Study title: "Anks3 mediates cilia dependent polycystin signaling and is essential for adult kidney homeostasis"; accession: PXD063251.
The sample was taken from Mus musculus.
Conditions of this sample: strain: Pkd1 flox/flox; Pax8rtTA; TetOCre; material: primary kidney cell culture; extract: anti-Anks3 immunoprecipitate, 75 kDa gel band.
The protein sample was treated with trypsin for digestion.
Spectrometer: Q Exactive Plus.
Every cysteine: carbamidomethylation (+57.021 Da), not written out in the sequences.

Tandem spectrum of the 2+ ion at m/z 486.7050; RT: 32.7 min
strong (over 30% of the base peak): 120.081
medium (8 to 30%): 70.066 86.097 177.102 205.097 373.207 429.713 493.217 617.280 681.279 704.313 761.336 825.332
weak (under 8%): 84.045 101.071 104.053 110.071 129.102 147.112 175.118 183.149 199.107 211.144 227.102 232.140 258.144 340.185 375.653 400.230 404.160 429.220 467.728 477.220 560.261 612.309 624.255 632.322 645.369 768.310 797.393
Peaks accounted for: {"104.053": "M immonium", "120.081": "F immonium", "175.118": "y1+", "177.102": "a2+", "205.097": "b2+", "232.140": "y2+", "375.653": "y7-H2O++", "404.160": "y8-H2O++", "429.220": "y4-CH4SO+", "493.217": "y4+", "560.261": "y5-CH4SO+", "617.280": "y6-CH4SO+", "624.255": "y5+", "681.279": "y6+", "704.313": "y7-CH4SO+", "761.336": "y8-CH4SO+", "768.310": "y7+", "825.332": "y8+"}
Possible sequences:
1) FGSGMNM[Oxidation]GR, leaning, 75%
2) FGSGM[Oxidation]NMGR, doubtful, 25%
The site of the modification is ambiguous.
From protein: Heterogeneous nuclear ribonucleoprotein M (Hnrnpm, Q9D0E1) | Position in protein: 362-370 | Measured neutral mass: 971.395 Da